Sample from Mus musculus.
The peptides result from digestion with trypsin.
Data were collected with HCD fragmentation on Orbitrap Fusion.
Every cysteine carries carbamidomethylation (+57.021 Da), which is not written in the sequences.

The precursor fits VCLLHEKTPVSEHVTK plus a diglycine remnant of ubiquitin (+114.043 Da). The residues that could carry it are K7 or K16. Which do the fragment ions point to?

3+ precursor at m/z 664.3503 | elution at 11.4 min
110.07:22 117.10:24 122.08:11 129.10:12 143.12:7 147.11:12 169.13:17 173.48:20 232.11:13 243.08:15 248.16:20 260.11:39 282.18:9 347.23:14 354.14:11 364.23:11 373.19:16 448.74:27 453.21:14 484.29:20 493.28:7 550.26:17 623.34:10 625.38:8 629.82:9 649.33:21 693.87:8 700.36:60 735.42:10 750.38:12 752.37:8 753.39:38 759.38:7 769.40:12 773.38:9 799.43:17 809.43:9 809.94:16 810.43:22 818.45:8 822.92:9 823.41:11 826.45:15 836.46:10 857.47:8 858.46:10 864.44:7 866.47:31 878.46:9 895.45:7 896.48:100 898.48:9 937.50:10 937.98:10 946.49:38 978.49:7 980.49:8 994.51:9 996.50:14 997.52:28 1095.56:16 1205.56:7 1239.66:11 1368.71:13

The answer is K7, corresponding to VCLLHEK[+114.0429]TPVSEHVTK. The fragment evidence, y6 at 700.36, y8 at 896.48 and y9 at 997.52, agrees with K7 but not with K16.

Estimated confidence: high, 99%
Explained peaks: imm. H at 110.07; y1-H2O at 129.10; y1 at 147.11; a2 at 232.11; y2 at 248.16; b2 at 260.11; y3 at 347.23; internal-SEH at 354.14; internal-LLH at 364.23; b3 at 373.19; y8++ at 448.74; internal-VSEH at 453.21; y4 at 484.29; internal-LLHE at 493.28; internal-PVSEH at 550.26; b5 at 623.34; internal-PVSEHV at 649.33; y6 at 700.36; b6 at 752.37; y12++ at 753.39; y7 at 799.43; y13++ at 809.94; y13++ isotope at 810.43; b13++ at 822.92; b13++ isotope at 823.41; y14-H2O++ at 857.47; y14++ at 866.47; y8-H2O at 878.46; y8 at 896.48; y15-H2O++ at 937.50; y15-NH3++ at 937.98; y15++ at 946.49; y9-NH3 at 980.49; b7 at 994.51; y9 at 997.52; b8 at 1095.56; y10 at 1239.66; y11 at 1368.71